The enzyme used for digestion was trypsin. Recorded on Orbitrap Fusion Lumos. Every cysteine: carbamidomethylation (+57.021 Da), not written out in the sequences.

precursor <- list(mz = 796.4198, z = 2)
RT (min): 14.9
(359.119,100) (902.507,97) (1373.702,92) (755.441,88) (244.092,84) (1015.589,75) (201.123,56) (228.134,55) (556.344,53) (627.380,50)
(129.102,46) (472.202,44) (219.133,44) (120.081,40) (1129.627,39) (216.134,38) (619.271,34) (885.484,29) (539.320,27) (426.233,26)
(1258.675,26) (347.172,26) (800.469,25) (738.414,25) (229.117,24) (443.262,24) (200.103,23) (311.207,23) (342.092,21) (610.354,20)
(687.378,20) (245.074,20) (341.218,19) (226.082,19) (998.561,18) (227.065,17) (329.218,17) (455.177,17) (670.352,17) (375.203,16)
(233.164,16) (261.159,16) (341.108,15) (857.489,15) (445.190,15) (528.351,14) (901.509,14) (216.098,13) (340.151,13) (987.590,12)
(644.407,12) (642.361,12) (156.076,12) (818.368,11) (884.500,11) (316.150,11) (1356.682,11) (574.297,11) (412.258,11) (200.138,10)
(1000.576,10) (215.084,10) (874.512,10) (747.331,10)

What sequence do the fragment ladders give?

Precursor m/z = 796.4198, charge = 2+, neutral mass = 1590.825 Da.

The b series is read from the N-terminus and starts from a proton (1.007):
b2 216.134: +215.127 = a mass that would fit K + S
b3 329.218: +113.084 = L/I
b4 443.262: +114.044 = N
b5 556.344: +113.082 = L/I
b6 627.380: +71.036 = A
b7 755.441: +128.061 = Q
b8 902.507: +147.066 = F
b9 1015.589: +113.082 = L/I
b10 1129.627: +114.038 = N
b11 1258.675: +129.048 = E
b12 1373.702: +115.027 = D
Last b ion to whole peptide (MH+, less water): 200.12 = a mass that would fit L/I + S, or T + V

These singly charged ions give only part of the sequence: (215.127 Da)LNLAQFLNED(200.12 Da). L is written for L/I.

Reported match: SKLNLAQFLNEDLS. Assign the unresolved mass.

SK weighs 215.127, for the gap of 215.127.
LS weighs 200.116, for the gap of 200.12.
Peptide mass: 1590.825 Da (calculated).

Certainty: firm
Assignments: y2 (219.133), b2 (216.134), b3 (329.218), b4 (443.262), b5 (556.344), b6 (627.380), b7 (755.441), b8 (902.507), b9 (1015.589), b10 (1129.627), b11 (1258.675), b12 (1373.702), y2-H2O (201.123), y3-H2O (316.150), y4-H2O (445.190), b3-H2O (311.207), b4-NH3 (426.233), b5-NH3 (539.320), b6-NH3 (610.354), b7-NH3 (738.414), b8-H2O (884.500), b8-NH3 (885.484), b9-NH3 (998.561), b12-NH3 (1356.682), a5 (528.351), a8 (874.512), a9 (987.590), internal AQ (200.103), internal LN-CO (200.138), internal NE-CO (216.098), internal NE-H2O (226.082), internal ED-H2O (227.065), internal LN (228.134), internal DL (229.117), internal FL-CO (233.164), internal NE (244.092), internal ED (245.074), internal FL (261.159), internal NED-H2O (341.108), internal LNL (341.218), internal AQF (347.172), internal NED (359.119), internal FLN (375.203), internal LNLA (412.258), internal LNED (472.202), immonium F (120.081)